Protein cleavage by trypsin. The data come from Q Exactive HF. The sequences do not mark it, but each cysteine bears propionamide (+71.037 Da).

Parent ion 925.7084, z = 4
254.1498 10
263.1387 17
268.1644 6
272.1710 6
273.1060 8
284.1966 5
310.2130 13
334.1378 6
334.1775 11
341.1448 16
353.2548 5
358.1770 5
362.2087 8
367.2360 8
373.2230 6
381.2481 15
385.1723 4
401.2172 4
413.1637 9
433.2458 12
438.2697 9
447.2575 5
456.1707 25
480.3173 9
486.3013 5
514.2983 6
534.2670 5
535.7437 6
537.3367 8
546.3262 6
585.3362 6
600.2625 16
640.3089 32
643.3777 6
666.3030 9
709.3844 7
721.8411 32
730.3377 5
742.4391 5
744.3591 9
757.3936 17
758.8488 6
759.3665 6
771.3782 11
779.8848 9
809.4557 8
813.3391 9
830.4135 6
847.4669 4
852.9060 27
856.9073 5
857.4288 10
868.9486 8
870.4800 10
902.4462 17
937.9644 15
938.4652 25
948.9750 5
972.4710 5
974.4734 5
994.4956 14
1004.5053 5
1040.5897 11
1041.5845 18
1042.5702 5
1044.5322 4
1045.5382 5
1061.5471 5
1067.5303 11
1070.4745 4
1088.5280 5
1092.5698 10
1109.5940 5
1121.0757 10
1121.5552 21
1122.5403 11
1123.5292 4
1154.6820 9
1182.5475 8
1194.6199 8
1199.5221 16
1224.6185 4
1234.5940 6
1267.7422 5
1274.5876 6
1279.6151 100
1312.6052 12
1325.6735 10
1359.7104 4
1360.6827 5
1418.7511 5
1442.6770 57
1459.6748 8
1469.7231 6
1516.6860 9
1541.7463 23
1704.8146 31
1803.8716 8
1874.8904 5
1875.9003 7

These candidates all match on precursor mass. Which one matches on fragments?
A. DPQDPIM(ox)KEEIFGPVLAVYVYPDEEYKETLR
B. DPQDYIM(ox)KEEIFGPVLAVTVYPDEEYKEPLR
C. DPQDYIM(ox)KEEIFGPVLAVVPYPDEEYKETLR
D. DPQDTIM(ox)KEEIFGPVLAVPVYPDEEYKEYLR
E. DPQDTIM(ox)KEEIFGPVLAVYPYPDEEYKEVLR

A
b and y ions matched in the spectrum: 35 for A, 3 for B, 10 for C, 3 for D and 2 for E.

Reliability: good
Peak annotations: 809.4557 (y6); 1067.5303 (y8); 534.2670 (y8++); 1182.5475 (y9); 1279.6151 (y10); 640.3089 (y10++); 1442.6770 (y11); 721.8411 (y11++); 1541.7463 (y12); 771.3782 (y12++); 1704.8146 (y13); 852.9060 (y13++); 1803.8716 (y14); 902.4462 (y14++); 1874.8904 (y15); 937.9644 (y15++); 994.4956 (y16++); 1092.5698 (y18++); 1121.0757 (y19++); 1194.6199 (y20++); 341.1448 (b3); 456.1707 (b4); 666.3030 (b6); 813.3391 (b7); 1070.4745 (b9); 535.7437 (b9++); 1199.5221 (b10); 600.2625 (b10++); 1312.6052 (b11); 1459.6748 (b12); 730.3377 (b12++); 1516.6860 (b13); 758.8488 (b13++); 856.9073 (b15++); 948.9750 (b17++); 254.1498 (int GPV); 263.1387 (int VY); 284.1966 (int VLA); 310.2130 (int PVL); 334.1775 (int AVY); 358.1770 (int PIM(ox)); 362.2087 (int VYV); 381.2481 (int PVLA); 401.2172 (int FGPV); 433.2458 (int AVYV); 447.2575 (int LAVY); 480.3173 (int PVLAV); 643.3777 (int PVLAVY); 744.3591 (int PIM(ox)KEE); 938.4652 (y15++ M+1); 1875.9003 (y15 M+1)